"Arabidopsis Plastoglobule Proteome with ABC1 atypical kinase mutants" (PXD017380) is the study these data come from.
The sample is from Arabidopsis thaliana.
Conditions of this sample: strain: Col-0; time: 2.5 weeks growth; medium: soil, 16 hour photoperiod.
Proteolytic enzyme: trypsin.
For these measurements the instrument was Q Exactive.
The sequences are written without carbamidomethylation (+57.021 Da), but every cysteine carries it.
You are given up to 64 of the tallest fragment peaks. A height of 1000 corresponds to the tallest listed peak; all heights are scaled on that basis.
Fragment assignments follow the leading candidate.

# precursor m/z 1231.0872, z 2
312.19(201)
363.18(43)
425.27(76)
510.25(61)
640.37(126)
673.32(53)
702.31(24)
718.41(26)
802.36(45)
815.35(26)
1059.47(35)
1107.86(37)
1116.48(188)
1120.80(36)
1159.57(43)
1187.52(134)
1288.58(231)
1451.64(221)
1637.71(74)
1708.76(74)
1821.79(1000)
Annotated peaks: 312.19 b3, 363.18 y3, 425.27 b4, 640.37 b6, 673.32 y5, 802.36 y6, 1059.47 y8, 1116.48 y9, 1187.52 y10, 1288.58 y11, 1451.64 y12, 1637.71 y13, 1821.79 y15
Best candidate: (+27.99)-IGILNTPSWYTAGEQEYFTDK 0.85
Modifications: formylation on the N-terminus; Elemental formula: C113H161N25O37; Calculated mass: 2460.1485 Da; Mass error: +4.6 ppm; Matched intensity: 88%; Bond coverage: 12 of 20